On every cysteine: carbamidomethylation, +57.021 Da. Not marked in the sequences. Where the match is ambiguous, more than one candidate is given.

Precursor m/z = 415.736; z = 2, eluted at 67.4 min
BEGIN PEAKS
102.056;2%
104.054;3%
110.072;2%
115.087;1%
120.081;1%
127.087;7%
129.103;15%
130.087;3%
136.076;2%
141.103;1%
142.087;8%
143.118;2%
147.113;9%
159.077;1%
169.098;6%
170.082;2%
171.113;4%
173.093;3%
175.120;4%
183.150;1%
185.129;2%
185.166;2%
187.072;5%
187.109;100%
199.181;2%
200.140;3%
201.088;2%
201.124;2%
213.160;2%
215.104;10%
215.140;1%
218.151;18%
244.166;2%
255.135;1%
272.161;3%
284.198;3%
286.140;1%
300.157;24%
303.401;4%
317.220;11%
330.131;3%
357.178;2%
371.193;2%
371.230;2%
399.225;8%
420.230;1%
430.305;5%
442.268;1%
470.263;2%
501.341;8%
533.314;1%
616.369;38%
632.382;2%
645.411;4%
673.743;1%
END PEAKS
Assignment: DVDALVAK (secure, 99%)
Molecular formula: C36H63N9O13 | Theoretical neutral mass: 829.4545 Da | Intensity explained: 78% | Bonds covered: 6 of 7 | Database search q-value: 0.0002 | Protein match: Electron transfer flavoprotein subunit beta (Etfb, Q8MR58) | Protein's organism: Drosophila melanogaster | Precursor neutral mass: 829.457 Da | Specificity: one end was not made by the enzyme
Peak assignments: y1 at 147.11, y2 at 218.15, y3 at 317.22, y4 at 430.31, y5 at 501.34, y6 at 616.37, b2 at 215.10, b3 at 330.13, y1-H2O at 129.10, y1-NH3 at 130.09, y2-H2O at 200.14, y2-NH3 at 201.12, a2 at 187.11, int(VA-CO) at 143.12, int(DA-CO) at 159.08, int(VA) at 171.11, int(AL) at 185.13, int(LV-CO) at 185.17, int(DA) at 187.07, int(LV) at 213.16, int(ALV) at 284.20, int(VDA) at 286.14, int(DAL) at 300.16, int(VDAL) at 399.23

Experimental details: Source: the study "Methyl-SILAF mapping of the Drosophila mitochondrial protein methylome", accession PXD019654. Origin (species): Drosophila melanogaster. enzyme=trypsin. Fragmentation technique: HCD.